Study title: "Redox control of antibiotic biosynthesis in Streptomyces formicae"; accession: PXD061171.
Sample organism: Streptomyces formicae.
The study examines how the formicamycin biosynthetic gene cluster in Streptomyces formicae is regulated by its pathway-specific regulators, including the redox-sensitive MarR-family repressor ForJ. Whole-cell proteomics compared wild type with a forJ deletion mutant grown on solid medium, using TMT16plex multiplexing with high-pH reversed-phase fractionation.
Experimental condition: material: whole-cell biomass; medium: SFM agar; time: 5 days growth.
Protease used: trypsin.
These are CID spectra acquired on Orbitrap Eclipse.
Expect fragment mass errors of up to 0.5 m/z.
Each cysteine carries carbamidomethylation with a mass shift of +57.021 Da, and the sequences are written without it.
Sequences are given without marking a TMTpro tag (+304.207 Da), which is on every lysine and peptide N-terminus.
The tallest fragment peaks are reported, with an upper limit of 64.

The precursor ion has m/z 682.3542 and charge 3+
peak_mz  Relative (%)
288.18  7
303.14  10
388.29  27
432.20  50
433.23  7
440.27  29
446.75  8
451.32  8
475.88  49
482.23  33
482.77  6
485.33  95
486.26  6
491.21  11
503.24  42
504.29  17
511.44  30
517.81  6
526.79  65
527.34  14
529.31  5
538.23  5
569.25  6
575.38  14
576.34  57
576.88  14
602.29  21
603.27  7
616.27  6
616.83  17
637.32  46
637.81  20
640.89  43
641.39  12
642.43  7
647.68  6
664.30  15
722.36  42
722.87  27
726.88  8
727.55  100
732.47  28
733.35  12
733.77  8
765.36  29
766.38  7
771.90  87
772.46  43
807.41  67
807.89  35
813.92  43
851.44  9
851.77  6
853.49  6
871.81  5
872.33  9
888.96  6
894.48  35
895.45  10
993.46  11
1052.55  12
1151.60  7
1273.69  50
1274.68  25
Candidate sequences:
* EDLFTAAVEYVAEQR (prob. 0.99)
PTMs: only the fixed ones
Chemical formula: C85[13C]7H142N20[15N]2O30
Mass error: -1.5 ppm
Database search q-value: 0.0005
Protein match: Transcriptional regulator, TetR family (KY5_3579c, A0A291QAS9)
Species: Streptomyces formicae
Neutral mass: 2044.041 Da
Peak labels:
  303.14 y2
  432.20 y3
  433.23 y3 isotope
  491.21 b6 2+
  503.24 y4
  504.29 y4 isotope
  517.81 b7-H2O 2+
  526.79 b7 2+
  576.34 b8 2+
  602.29 y5
  603.27 y5 isotope
  640.89 b9 2+
  722.36 b10 2+
  765.36 y6
  766.38 y6 isotope
  771.90 b11 2+
  807.41 b12 2+
  872.33 b13 2+
  894.48 y7
  895.45 y7 isotope
  993.46 y8
  1052.55 b7
  1151.60 b8